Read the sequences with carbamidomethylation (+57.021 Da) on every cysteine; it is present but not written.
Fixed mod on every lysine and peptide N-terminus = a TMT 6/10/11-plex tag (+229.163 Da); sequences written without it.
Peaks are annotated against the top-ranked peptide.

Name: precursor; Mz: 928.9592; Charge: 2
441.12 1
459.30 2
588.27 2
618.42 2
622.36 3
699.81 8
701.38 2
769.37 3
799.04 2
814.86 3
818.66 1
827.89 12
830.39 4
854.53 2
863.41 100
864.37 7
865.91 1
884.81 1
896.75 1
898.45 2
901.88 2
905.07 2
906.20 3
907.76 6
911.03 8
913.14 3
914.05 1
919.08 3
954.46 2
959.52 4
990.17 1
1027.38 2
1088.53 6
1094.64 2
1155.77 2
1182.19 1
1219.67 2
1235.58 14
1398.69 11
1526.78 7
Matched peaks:
mz,ion
1235.58,b(8)+
1398.69,b(9)+
1526.78,b(10)+
1088.53,b(7)+
830.39,b(5)+
959.52,b(6)+
622.36,y(5)+
769.37,y(6)+
898.45,y(7)+
701.38,b(4)+
1027.38,y(8)+
459.30,y(4)+
588.27,b(3)+
Ranking: {"ETQLEEEFYQQAL": "99%"}
PTMs: only the fixed ones | Elemental formula: C80[13C]4H126N17[15N]O29 | Intensity explained: 25% | Cleavages seen: 8 of 12 | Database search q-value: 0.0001 | Protein's organism: Rattus norvegicus | Measured neutral mass: 1855.904 Da | Termini: one end was not made by the enzyme | Residues the ladder does not order: E1-Q3, Q11-L13

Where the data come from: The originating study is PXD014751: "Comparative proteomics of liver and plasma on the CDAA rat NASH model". Sampled organism(s): Rattus norvegicus. Rats were fed a choline-deficient L-amino acid-defined (CDAA) diet with cholesterol to induce NASH or a choline-supplemented (CSAA) control diet, and liver and plasma were profiled by TMT proteomics at 12 weeks to find fibrosis-predictive plasma biomarkers. Healthy and diseased animals were distributed equally across TMT plexes, and the results were integrated with liver RNA-Seq and histology. Recorded for this sample: strain: Han Wistar (RjHan:WI); time: 12 weeks on diet; diet: CDAA and CSAA animals mixed in one TMT plex. Proteins were subjected to digestion with trypsin. Note that the data were acquired on Orbitrap Fusion Lumos with CID fragmentation. MS2 resolution: low (0.5 m/z tolerance).